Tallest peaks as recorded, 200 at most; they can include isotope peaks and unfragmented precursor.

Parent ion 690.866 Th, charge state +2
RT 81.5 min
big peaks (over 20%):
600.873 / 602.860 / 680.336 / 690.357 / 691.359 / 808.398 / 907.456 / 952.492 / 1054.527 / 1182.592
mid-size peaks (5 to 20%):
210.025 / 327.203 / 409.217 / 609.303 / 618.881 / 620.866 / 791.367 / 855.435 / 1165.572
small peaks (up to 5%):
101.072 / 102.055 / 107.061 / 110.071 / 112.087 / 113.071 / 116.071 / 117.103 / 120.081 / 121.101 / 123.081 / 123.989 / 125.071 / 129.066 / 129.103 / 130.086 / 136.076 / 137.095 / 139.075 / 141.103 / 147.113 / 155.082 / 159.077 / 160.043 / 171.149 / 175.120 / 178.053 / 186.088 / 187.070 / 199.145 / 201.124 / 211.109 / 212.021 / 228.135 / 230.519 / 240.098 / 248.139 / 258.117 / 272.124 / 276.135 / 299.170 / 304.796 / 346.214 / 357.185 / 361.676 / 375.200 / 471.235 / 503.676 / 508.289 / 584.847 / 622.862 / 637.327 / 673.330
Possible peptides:
1) VVQFVQAAEYAR (99%)
Chemical formula: C63H97N17O18; Monoisotopic mass: 1379.7197 Da; Share of listed intensity explained: 58%; Cleavages seen: 8 of 11; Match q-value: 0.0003
Peak identities: 101.07 -> imm Q, 102.06 -> imm E, 112.09 -> imm R-NH3, 120.08 -> imm F, 136.08 -> imm Y, 171.15 -> a2+, 175.12 -> y1+, 199.15 -> b2+, 228.14 -> int. VQ, 248.14 -> int. QF-CO, 272.12 -> int. AAE, 276.14 -> int. QF, 299.17 -> int. VQA, 327.20 -> b3+, 375.20 -> int. VQF, 409.22 -> y3+, 609.30 -> y5+, 680.34 -> y6+, 791.37 -> y7-NH3+, 808.40 -> y7+, 907.46 -> y8+, 1054.53 -> y9+, 1165.57 -> y10-NH3+, 1182.59 -> y10+

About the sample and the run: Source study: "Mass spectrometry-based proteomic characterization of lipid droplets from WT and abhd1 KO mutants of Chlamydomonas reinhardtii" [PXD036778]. Organism(s): Chlamydomonas reinhardtii. Recorded for this sample: material: isolated lipid droplets; treatment: nitrogen starvation; genotype: abhd1-2 knockout. Protease for the digest: trypsin. Data acquired on Q Exactive HF.